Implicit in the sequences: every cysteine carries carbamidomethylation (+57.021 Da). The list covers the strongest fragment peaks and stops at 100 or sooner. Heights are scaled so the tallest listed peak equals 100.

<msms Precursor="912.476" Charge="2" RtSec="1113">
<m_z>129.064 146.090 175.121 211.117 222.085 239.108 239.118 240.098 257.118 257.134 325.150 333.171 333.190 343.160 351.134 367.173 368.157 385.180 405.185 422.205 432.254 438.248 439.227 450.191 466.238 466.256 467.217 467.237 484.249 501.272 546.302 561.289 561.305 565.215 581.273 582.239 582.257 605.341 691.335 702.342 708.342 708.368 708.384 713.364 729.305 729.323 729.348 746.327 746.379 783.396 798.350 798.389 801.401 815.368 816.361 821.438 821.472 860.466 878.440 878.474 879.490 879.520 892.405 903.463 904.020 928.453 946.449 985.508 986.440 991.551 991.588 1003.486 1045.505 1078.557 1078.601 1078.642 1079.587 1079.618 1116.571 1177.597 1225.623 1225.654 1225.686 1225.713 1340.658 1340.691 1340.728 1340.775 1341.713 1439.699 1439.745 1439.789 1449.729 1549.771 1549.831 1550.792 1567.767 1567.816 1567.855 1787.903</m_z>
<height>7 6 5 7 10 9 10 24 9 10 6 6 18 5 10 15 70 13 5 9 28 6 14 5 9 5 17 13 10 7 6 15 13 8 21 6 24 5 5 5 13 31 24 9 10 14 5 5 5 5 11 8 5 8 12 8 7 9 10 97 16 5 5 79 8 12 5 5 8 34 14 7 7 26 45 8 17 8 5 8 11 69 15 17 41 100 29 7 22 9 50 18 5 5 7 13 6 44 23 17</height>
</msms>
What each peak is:
y(1)	175.121
b(2)-H2O	239.118
b(2)-NH3	240.098
y(3)	333.190
QVD internal	343.160
b(3)-H2O	367.173
b(3)-NH3	368.157
b(3)	385.180
y(4)	432.254
b(4)-H2O	466.238
b(4)-NH3	467.217
b(4)	484.249
y(5)	561.305
b(5)-H2O	581.273
b(5)-NH3	582.257
y(6)-NH3	691.335
y(6)	708.368
b(6)-NH3	729.323
b(7)-H2O	815.368
b(7)-NH3	816.361
y(7)	821.438
y(8)-H2O	860.466
y(8)	878.474
prec-H2O^2	903.463
b(8)-H2O	928.453
b(8)	946.449
b(9)-NH3	986.440
y(9)	991.551
b(9)	1003.486
y(10)	1078.601
b(10)	1116.571
y(11)	1225.654
y(12)	1340.691
y(13)	1439.745
y(14)-H2O	1549.771
y(14)-NH3	1550.792
y(14)	1567.816
Hits:
1) QQQVDFSIGIFEVGTR (0.99)
Mods: none
Chemical formula: C81H126N22O26
Theoretical neutral mass: 1822.9214 Da
Cleavages seen: 13 of 15
Neutral mass: 1822.937 Da

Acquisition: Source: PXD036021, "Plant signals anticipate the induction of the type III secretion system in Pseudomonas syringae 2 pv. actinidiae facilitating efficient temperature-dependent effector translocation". Source species: Pseudomonas syringae. Digestion protease: trypsin. Spectrometer: TripleTOF 5600.